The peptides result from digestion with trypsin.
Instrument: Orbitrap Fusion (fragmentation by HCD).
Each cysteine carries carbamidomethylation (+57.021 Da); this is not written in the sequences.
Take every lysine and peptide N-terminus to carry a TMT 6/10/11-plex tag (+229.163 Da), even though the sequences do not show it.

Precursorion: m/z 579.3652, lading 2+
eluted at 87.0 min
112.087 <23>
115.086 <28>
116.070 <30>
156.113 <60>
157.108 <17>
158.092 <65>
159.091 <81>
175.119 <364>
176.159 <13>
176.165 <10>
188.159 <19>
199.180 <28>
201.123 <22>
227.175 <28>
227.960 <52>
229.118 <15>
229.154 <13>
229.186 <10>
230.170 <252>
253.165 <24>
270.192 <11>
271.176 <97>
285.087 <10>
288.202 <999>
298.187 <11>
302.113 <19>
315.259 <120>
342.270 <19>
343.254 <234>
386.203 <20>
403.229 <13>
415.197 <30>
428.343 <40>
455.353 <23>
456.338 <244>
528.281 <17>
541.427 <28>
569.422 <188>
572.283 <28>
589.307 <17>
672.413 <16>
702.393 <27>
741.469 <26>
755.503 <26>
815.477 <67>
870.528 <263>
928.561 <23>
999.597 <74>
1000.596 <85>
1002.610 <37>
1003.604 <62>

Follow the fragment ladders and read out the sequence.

Precursor: m/z 579.3652; charge: 2+; neutral mass: 1156.716 Da.

y ladder as read from the C-terminus, with water plus a proton (19.018) as the base:
y1 175.119: +156.101 = R
y2 288.202: +113.083 = L/I
y3 403.229: +115.027 = D
y4 589.307: +186.078 = W
y5 702.393: +113.086 = L/I
y6 815.477: +113.084 = L/I
From the final y ion to the full peptide (MH+): 342.25 = L/I with the terminal +229.16

b ladder as read from the N-terminus, with a proton (1.007) as the base:
b1 343.254: +342.247 = L/I with the terminal +229.16
b2 456.338: +113.084 = L/I
b3 569.422: +113.084 = L/I
b4 755.503: +186.081 = W
b5 870.528: +115.025 = D
MH+ minus water minus the last b ion: 269.18 = possibly L/I + R

The peptide matched here is IIIWDIR; its mass is calculated as 1156.717 Da. The steps do not tell L from I, so the letters chosen there are not shown by the ladders.

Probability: 0.95
Matched peaks: 175.119 = y1; 288.202 = y2; 403.229 = y3; 589.307 = y4; 702.393 = y5; 815.477 = y6; 343.254 = b1; 456.338 = b2; 569.422 = b3; 755.503 = b4; 870.528 = b5; 157.108 = y1-H2O; 158.092 = y1-NH3; 270.192 = y2-H2O; 271.176 = y2-NH3; 386.203 = y3-NH3; 572.283 = y4-NH3; 315.259 = a1; 428.343 = a2; 541.427 = a3; 199.180 = internal II-CO; 201.123 = internal DI-CO; 227.175 = internal II; 229.118 = internal DI; 302.113 = internal WD; 415.197 = internal IWD; 528.281 = internal IIWD; 112.087 = imm R-NH3; 159.091 = imm W; 230.170 = whole tag